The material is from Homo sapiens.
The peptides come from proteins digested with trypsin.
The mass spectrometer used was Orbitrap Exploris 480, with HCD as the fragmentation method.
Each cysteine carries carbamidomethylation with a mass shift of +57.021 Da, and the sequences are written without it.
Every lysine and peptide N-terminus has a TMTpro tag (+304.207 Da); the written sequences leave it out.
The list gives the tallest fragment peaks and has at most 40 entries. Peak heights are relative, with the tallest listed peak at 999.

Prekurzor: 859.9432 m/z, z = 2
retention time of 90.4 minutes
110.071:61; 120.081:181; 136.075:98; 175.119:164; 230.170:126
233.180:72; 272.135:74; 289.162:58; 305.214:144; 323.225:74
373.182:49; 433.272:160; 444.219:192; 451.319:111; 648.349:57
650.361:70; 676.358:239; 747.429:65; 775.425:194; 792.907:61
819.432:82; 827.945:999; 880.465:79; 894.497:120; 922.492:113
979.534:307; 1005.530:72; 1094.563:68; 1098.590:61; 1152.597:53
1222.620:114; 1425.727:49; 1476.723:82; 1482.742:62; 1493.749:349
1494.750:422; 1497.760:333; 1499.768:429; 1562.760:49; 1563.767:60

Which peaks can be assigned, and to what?
120.081 (Imm-F), 175.119 (y1), 272.135 (y2-NH3), 289.162 (y2), 305.214 (cleaved tag), 373.182 (y3-NH3), 433.272 (b1), 650.361 (y5), 676.358 (b3), 747.429 (a4), 775.425 (b4), 827.945 (prec-CH4SO²⁺), 880.465 (y7-CH4SO), 894.497 (a5), 922.492 (b5), 979.534 (y8-CH4SO), 1005.530 (b6-CH4SO), 1094.563 (y9-CH4SO), 1152.597 (b7-CH4SO), 1222.620 (y10-CH4SO)

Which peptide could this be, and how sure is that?
QQDVFM[Oxidation]FLTNR
Reliability: firm, 99%

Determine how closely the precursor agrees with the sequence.
Error -3.7 ppm vs. calculated m/z 859.9464.

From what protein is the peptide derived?
Procollagen-lysine,2-oxoglutarate 5-dioxygenase 1 (PLOD1, Q02809), residues 489 to 499.

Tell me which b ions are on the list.
b1, b3, b4 and b5.